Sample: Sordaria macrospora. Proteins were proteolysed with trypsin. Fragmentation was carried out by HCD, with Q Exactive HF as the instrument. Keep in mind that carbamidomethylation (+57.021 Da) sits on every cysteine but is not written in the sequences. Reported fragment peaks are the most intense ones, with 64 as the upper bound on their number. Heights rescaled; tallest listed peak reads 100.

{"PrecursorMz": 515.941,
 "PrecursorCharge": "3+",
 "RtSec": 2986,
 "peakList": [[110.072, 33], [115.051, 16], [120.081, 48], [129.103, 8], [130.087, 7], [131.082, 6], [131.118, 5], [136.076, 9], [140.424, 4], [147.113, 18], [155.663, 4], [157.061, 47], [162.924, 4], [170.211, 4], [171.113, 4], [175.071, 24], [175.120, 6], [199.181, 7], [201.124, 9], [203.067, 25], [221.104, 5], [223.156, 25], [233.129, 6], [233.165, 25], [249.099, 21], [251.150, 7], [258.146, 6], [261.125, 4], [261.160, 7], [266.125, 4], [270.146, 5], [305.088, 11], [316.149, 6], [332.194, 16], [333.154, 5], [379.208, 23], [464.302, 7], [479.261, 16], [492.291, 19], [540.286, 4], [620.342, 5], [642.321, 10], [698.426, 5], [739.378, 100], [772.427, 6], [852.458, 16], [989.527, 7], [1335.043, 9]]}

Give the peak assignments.
147.11 y_1 +K, 332.19 y_3 +GQ, 479.26 y_4 +F, 642.32 y_5 +Y, 739.38 y_6 +P, 852.46 y_7 +I, 989.53 y_8 +H, 203.07 b_2 +SD, 316.15 b_3 +L, 129.10 y_1-H2O, 130.09 y_1-NH3, 258.15 y_2-NH3, 175.07 a_2, 223.16 internal HI-CO, 233.13 internal PY-CO, 251.15 internal HI, 261.13 internal PY, 266.13 internal QH, 333.15 internal FGQ, 379.21 internal LQH, 492.29 internal LLQH, 110.07 immonium H, 120.08 immonium F, 136.08 immonium Y

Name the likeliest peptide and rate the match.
{"SDLLQHIPYFGQK": "very high, 99%"}

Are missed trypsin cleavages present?
No.